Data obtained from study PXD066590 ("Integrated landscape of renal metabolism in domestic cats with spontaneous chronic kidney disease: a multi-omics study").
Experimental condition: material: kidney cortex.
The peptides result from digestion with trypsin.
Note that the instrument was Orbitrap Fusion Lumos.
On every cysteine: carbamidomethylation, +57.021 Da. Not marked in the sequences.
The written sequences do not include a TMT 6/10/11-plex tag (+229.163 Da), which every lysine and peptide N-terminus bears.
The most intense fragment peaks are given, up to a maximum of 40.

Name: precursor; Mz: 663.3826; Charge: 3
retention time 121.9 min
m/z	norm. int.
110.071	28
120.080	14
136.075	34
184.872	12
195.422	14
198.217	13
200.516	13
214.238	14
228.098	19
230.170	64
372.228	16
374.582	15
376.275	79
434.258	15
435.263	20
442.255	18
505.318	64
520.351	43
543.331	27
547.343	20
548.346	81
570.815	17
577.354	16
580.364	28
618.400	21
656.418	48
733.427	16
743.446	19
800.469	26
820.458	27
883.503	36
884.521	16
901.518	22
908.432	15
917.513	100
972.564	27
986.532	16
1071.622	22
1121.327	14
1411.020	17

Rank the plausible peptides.
ALELSGTAVPSDLEK 0.99

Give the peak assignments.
{"376.28": "y1 +K", "505.32": "y2 +E", "618.40": "y3 +L", "733.43": "y4 +D", "820.46": "y5 +S", "917.51": "y6 +P", "543.33": "b3 +ALE", "656.42": "b4 +L", "743.45": "b5 +S", "800.47": "b6 +G", "901.52": "b7 +T", "972.56": "b8 +A", "1071.62": "b9 +V", "883.50": "b7-H2O", "230.17": "cleaved tag"}

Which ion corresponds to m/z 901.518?
m/z 901.518 is identified as b7, representing the first 7 residues (ALELSGT), charge 1+.

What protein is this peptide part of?
Probable ATP-dependent RNA helicase DDX46 (DDX46, A0ABI7ZQW6), residues 736 to 750.

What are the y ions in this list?
y1, y2, y3, y4, y5 and y6.

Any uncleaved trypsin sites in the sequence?
No site was missed.